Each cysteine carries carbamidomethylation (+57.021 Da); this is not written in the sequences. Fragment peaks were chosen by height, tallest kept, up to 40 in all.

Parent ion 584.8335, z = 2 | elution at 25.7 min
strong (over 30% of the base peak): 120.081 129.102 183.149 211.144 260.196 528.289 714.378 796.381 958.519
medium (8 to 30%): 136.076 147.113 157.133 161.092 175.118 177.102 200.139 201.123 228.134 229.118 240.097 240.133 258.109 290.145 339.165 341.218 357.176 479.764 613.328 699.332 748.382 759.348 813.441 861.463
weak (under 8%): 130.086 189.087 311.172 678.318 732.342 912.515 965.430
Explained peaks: 147.113 -> y1 | 260.196 -> y2 | 748.382 -> y7 | 861.463 -> y8 | 958.519 -> y9 | 479.764 -> y9 2+ | 528.289 -> y10 2+ | 211.144 -> b2 | 129.102 -> y1-H2O | 130.086 -> y1-NH3 | 183.149 -> a2 | 200.139 -> IN-CO internal | 201.123 -> DL-CO internal | 228.134 -> IN internal | 229.118 -> DL internal
Proposed peptide: LPPINGTTDLK
Probability: 99%
Competing matches: none close
Precursor mass error: +2.1 ppm | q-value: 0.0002

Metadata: The material is from Arabidopsis thaliana. The sample: strain: Col-0; genotype: wild type; material: thylakoid stroma lamellae fraction. For digestion, trypsin was used. MS instrument: Q Exactive | fragmentation: HCD.